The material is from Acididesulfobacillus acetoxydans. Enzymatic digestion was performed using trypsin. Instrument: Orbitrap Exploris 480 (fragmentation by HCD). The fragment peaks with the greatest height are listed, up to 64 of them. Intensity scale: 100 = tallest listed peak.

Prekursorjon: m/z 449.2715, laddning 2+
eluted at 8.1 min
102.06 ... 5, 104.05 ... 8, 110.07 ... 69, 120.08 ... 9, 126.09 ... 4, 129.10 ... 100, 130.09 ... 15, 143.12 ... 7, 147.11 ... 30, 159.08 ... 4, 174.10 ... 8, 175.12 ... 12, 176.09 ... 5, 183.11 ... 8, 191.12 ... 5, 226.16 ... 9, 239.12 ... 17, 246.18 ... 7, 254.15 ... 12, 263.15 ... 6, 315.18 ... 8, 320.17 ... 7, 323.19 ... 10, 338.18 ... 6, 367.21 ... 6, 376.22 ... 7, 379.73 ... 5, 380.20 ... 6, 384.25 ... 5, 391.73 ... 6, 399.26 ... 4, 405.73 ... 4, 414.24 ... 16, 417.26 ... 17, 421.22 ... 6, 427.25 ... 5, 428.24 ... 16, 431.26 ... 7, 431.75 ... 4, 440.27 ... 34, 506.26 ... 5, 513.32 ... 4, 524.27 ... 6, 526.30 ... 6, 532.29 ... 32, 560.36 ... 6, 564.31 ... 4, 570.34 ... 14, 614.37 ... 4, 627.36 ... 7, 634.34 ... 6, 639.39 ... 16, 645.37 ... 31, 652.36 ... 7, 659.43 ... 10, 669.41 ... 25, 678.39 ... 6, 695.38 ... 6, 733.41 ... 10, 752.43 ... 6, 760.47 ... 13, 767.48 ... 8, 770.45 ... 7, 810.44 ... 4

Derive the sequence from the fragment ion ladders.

Precursor at m/z 449.2715 and 2+, hence neutral mass 896.528 Da.

The y series is read from the C-terminus and starts from water plus a proton (19.018):
y1 147.11: +128.09 = K
y2 246.18: +99.07 = V
y4 560.36: +314.18 = a gap consistent with K + W
y5 659.43: +99.07 = V
y6 760.47: +101.04 = T
Final y -> MH+: 137.07 = H

b ladder, starting at 1.007 for a proton, read from the N-terminus:
b2 239.12: +238.11 = a gap consistent with H + T
b3 338.18: +99.06 = V
b4 524.27: +186.09 = W
b5 652.36: +128.09 = K
What remains between the final b ion and the whole peptide (MH+, less water)? 227.17 = a gap consistent with K + V

The peptide matched here is HTVWKVK; its mass is calculated as 896.523 Da.

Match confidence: 99%
Peak annotations: 110.07 immonium H | 129.10 y1-H2O | 130.09 y1-NH3 | 147.11 y1 | 239.12 b2 | 246.18 y2 | 320.17 b3-H2O | 338.18 b3 | 367.21 b6-H2O++ | 376.22 b6++ | 440.27 precursor-H2O++ | 506.26 b4-H2O | 513.32 int VWKV | 524.27 b4 | 560.36 y4 | 634.34 b5-H2O | 652.36 b5 | 659.43 y5 | 733.41 b6-H2O | 760.47 y6